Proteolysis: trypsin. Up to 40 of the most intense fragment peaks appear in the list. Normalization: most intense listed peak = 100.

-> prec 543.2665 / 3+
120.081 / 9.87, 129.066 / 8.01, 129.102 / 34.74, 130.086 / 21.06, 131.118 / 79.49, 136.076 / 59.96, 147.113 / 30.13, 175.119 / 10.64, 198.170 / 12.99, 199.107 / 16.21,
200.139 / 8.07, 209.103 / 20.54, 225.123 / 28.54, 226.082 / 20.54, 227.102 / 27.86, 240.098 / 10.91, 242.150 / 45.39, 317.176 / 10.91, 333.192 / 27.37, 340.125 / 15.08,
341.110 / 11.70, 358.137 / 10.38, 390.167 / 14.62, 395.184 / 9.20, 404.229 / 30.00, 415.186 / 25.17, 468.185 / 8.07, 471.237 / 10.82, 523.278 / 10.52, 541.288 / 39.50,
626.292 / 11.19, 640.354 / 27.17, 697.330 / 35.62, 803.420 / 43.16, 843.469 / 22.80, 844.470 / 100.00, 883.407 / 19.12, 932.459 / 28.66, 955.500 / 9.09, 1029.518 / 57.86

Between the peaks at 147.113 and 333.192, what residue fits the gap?
A residue mass of 186.079, that of tryptophan (W), matches the observed gap of 186.079.

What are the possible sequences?
LQQNDPEYVHAWK
Assignment confidence: secure
Not ruled out: none found

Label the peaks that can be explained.
136.076 -> imm(Y) | 1029.518 -> y8 | 242.150 -> b2 | 803.420 -> y6 | 541.288 -> y4 | 697.330 -> int PEYVHA | 129.102 -> y1-H2O | 147.113 -> y1 | 404.229 -> y3 | 932.459 -> y7 | 225.123 -> b2-NH3 | 227.102 -> int PE | 333.192 -> y2 | 640.354 -> y5 | 130.086 -> y1-NH3 | 209.103 -> int HA | 199.107 -> int PE-CO | 390.167 -> int PEY | 626.292 -> int PEYVH | 471.237 -> int YVHA | 523.278 -> y4-H2O | 358.137 -> int QND | 395.184 -> int HAW

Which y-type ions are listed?
y1, y2, y3, y4, y5, y6, y7 and y8.

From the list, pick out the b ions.
b2.

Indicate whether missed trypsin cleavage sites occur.
It has none.

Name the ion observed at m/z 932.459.
The peak at m/z 932.459 is assigned to y7, which represents the last 7 residues (EYVHAWK), charge 1+.